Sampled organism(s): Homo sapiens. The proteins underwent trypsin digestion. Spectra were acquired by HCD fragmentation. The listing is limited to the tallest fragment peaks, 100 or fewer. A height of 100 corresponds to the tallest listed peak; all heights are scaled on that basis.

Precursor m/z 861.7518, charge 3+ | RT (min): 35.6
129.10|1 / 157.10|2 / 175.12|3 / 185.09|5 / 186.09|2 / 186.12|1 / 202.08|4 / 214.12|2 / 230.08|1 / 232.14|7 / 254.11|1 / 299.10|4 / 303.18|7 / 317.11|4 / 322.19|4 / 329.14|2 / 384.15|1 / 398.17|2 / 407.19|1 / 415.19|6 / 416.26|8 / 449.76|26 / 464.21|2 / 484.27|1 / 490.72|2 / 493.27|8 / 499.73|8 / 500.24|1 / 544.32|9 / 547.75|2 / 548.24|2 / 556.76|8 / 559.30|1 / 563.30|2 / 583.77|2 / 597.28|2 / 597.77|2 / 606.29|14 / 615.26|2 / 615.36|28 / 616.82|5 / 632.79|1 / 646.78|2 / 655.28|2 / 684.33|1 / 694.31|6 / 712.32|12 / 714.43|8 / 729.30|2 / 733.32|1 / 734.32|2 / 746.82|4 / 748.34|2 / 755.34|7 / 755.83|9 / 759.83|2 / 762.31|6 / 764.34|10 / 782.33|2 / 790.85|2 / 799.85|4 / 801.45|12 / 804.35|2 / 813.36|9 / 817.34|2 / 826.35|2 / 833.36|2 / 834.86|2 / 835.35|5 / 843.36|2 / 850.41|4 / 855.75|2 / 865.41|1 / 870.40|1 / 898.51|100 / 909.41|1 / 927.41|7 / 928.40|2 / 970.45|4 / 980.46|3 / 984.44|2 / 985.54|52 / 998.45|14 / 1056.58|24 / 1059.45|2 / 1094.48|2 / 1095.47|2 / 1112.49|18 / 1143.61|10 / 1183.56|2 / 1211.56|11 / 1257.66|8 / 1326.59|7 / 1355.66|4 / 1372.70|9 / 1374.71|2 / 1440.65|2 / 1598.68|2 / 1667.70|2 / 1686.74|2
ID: EERPAETNANVDNSASPSVAQLAGR [very strong, 99%]
Mods: none
Calculated mass: 2582.2321 Da
Precursor error: +0.6 ppm
Matched intensity: 86%
Cleavages seen: 20 of 24
Residues the ladder does not order: E1-R3, P4-E6
Labelled peaks: 175.12 (y1), 232.14 (y2), 303.18 (y3), 416.26 (y4), 544.32 (y5), 615.36 (y6), 714.43 (y7), 801.45 (y8), 898.51 (y9), 449.76 (y9(2+)), 985.54 (y10), 493.27 (y10(2+)), 1056.58 (y11), 1143.61 (y12), 1257.66 (y13), 1372.70 (y14), 415.19 (b3), 712.32 (b6), 407.19 (b7(2+)), 927.41 (b8), 464.21 (b8(2+)), 998.45 (b9), 499.73 (b9(2+)), 1112.49 (b10), 556.76 (b10(2+)), 1211.56 (b11), 606.29 (b11(2+)), 1326.59 (b12), 1440.65 (b13), 764.34 (b14(2+)), 799.85 (b15(2+)), 484.27 (y10-18(2+)), 563.30 (y12-18(2+)), 1355.66 (y14-17), 398.17 (b3-17), 694.31 (b6-18), 909.41 (b8-18), 980.46 (b9-18), 490.72 (b9-18(2+)), 1094.48 (b10-18), 1095.47 (b10-17), 547.75 (b10-18(2+)), 548.24 (b10-17(2+)), 597.28 (b11-18(2+)), 597.77 (b11-17(2+)), 655.28 (b12-17(2+)), 755.34 (b14-18(2+)), 755.83 (b14-17(2+)), 790.85 (b15-18(2+)), 1667.70 (b16-18), 834.86 (b16-17(2+)), 684.33 (a6), 970.45 (a9), 1183.56 (a11), 855.75 (parent-18(3+)), 157.10 (internal SP-28), 185.09 (internal SP), 186.09 (internal NA), 186.12 (internal NV-28), 202.08 (internal NS), 214.12 (internal NV), 230.08 (internal DN), 299.10 (internal DNS-18), 317.11 (internal DNS), 329.14 (internal NVD)